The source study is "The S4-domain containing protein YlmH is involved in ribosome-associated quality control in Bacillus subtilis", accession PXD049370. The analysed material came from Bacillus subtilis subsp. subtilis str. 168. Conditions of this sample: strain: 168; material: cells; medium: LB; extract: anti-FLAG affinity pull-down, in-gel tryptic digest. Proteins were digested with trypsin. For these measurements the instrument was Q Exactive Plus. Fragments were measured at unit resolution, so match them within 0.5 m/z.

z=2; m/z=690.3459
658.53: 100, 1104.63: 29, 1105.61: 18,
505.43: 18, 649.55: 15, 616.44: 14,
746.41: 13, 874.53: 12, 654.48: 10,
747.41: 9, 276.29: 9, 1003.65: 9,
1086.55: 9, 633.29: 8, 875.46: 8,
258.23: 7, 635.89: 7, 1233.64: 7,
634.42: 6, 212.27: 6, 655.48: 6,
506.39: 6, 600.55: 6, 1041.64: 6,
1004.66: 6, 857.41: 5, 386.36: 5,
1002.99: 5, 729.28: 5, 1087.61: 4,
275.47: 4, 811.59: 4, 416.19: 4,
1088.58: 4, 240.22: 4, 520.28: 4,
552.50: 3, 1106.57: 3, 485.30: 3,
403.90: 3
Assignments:
m/z 275.47: y2
m/z 276.29: b2
m/z 386.36: y3-H2O
m/z 505.43: y4
m/z 616.44: b5-H2O or y5-NH3
m/z 633.29: y5
m/z 746.41: y6
m/z 874.53: y7
m/z 1003.65: y8
m/z 1004.66: y8 M+1
m/z 1086.55: y9-H2O
m/z 1104.63: y9
m/z 1233.64: b10
Best hit: M[Oxidation]KTEQLQTEQK
Certainty: near certain, 99%
Formula: C56H98N16O22S
Monoisotopic mass: 1378.6762 Da
Error: +0.7 ppm
Cleavages seen: 8 of 10
Protein match: Ribose import permease protein RbsC (rbsC, P36948)
Residues: 1-11
Protein's organism: Bacillus subtilis
Measured neutral mass: 1378.677 Da
Residues whose order the peaks leave open: M1-K2, T8-E9